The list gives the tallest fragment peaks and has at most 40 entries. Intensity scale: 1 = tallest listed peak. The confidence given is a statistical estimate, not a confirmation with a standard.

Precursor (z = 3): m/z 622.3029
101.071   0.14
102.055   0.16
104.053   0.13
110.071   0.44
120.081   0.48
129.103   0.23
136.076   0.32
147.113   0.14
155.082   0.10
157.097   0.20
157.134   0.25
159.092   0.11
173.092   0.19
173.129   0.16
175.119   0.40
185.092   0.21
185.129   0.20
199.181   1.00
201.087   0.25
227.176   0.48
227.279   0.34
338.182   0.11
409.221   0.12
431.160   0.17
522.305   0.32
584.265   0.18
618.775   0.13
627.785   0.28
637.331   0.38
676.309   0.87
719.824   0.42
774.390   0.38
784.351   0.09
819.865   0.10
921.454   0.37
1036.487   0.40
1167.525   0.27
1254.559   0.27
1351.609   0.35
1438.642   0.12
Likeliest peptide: ILAESPSMDFHDLAYR (99%)
Modifications: none | Elemental formula: C83H125N21O26S | Monoisotopic mass: 1863.8825 Da | Precursor error: +2.3 ppm | Intensity explained: 89% | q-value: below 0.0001 | Order not fixed by the main ion series: none
Fragment annotation: imm E = 102.055, imm M = 104.053, imm H = 110.071, imm F = 120.081, imm Y = 136.076, SP-CO internal = 157.097, LA-CO internal = 157.134, AE-CO internal = 173.092, y1 = 175.119, SP internal = 185.092, LA internal = 185.129, a2 = 199.181, AE internal = 201.087, b2 = 227.176, y2 = 338.182, y3 = 409.221, PSMD internal = 431.160, y4 = 522.305, y9^2+ = 584.265, y10-H2O^2+ = 618.775, y10^2+ = 627.785, y5 = 637.331, y11^2+ = 676.309, y12^2+ = 719.824, y6 = 774.390, y13^2+ = 784.351, y14^2+ = 819.865, y7 = 921.454, y8 = 1036.487, y9 = 1167.525, y10 = 1254.559, y11 = 1351.609, y12 = 1438.642

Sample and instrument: Cleaved with trypsin. Dissociation method: HCD.